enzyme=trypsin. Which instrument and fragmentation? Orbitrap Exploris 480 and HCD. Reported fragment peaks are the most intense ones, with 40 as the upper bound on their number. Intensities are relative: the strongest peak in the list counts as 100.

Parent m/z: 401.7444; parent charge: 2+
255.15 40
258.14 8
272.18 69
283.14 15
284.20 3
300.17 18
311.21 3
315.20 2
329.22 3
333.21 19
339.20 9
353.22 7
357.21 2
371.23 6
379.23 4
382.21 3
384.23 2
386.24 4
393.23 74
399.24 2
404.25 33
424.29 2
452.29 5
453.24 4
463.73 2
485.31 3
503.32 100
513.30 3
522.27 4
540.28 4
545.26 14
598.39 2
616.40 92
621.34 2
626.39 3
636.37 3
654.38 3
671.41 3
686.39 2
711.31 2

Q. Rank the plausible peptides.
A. WLVASVK
Confidence: 99%

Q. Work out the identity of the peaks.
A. 258.14 [int VAS], 272.18 [a2], 284.20 [int LVA], 300.17 [b2], 315.20 [y3-H2O], 333.21 [y3], 357.21 [int VASV], 371.23 [int LVAS], 386.24 [y4-H2O], 393.23 [prec-NH3^2+], 399.24 [b3], 404.25 [y4], 485.31 [y5-H2O], 503.32 [y5], 598.39 [y6-H2O], 616.40 [y6]

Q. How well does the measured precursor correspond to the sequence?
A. Using the theoretical m/z of 401.7447, one obtains an error of -0.8 ppm.

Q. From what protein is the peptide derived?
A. diguanylate cyclase (HNV28_36875, A0A7Y4IR32), residues 216 to 222 (shared; other genes: 1).

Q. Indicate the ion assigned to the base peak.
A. The ion y5 gives the peak at m/z 503.32; it corresponds to the last 5 residues (VASVK), charge 1+.